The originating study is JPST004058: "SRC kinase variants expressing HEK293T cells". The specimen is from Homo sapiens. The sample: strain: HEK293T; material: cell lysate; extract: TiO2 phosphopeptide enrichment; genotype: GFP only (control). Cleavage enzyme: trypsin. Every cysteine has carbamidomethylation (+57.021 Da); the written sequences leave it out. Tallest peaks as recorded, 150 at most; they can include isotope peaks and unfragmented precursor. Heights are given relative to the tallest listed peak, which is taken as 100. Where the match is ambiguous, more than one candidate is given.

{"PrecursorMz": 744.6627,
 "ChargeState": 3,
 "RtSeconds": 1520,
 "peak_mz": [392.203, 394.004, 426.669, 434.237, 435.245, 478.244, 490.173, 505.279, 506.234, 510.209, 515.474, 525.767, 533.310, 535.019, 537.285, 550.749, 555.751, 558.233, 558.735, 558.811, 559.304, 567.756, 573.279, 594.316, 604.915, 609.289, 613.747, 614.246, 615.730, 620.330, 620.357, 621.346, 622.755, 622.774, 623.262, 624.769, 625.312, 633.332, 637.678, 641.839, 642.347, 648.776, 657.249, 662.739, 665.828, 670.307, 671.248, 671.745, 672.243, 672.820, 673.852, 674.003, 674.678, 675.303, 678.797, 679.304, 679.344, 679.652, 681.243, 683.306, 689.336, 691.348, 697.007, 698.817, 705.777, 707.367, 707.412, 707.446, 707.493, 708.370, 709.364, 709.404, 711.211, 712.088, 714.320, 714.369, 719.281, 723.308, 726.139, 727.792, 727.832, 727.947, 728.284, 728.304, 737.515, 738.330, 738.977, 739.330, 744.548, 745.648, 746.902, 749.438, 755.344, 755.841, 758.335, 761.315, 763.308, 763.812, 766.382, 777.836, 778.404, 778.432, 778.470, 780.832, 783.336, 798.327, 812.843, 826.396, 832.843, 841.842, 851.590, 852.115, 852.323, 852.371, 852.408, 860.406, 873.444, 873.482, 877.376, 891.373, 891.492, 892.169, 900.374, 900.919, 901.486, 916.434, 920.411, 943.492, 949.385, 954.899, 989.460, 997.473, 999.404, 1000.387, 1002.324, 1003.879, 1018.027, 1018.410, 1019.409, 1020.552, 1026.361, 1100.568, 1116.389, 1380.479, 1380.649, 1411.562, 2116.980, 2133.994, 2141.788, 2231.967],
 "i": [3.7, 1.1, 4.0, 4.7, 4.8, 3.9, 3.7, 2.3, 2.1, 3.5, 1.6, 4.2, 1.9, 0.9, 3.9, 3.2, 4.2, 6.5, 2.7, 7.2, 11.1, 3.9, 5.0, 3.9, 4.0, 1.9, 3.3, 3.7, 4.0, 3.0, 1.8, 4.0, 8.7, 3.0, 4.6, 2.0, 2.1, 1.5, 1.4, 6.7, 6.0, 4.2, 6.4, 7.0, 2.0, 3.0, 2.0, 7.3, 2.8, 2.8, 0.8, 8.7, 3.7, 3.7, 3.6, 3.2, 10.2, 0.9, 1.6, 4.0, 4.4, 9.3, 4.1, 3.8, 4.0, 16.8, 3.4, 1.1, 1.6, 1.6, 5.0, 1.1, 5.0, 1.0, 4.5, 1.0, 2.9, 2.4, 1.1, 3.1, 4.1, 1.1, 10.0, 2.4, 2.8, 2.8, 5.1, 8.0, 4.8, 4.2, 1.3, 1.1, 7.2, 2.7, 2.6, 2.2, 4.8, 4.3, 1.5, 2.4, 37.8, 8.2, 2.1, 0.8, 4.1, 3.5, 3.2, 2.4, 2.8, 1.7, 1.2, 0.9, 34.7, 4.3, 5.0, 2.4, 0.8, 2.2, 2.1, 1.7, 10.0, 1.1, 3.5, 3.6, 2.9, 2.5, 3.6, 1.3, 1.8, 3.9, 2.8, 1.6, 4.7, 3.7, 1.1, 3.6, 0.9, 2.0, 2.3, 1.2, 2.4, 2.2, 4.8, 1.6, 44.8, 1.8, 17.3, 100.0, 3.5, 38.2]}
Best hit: KANNS[Phospho]QEPS[Phospho]PQLASSVASTR (fairly confident)
Monoisotopic mass: 2230.9621 Da | Backbone bonds with an ion: 10 of 19 | Neutral mass: 2230.966 Da | Order taken from the database: K1-Q6, P10-Q11, A17-R20
Matched peaks:
  434.237 y4
  533.310 y5 +V
  620.330 y6 +S
  707.367 y7 +S
  778.404 y8 +A
  891.492 y9 +L
  558.811 y11(2+) +PQ
  1380.649 y13 +PS[Phospho]
  755.344 y14(2+) +E
  852.323 b7
  426.669 b7(2+)
  949.385 b8 +P
  1116.389 b9 +S[Phospho]
  671.248 b11(2+) +PQ
  727.792 b12(2+) +L
  763.308 b13(2+) +A
  873.482 y9-18
  641.839 y13-98(2+)
  625.312 b6-98
  1018.410 b9-98
  558.233 b10-98(2+)
  662.739 b11-17(2+)
  678.797 b12-98(2+)
  719.281 b12-17(2+)
  714.320 b13-98(2+)
  891.373 b16-17(2+)
  738.977 p-17(3+)
  2231.967 p
  490.173 PS[Phospho]PQ internal
  558.735 b10-98(2+) iso1
  679.304 b12-98(2+) iso1
  755.841 y14(2+) iso1
  763.812 b13(2+) iso1
  1019.409 b9-98 iso1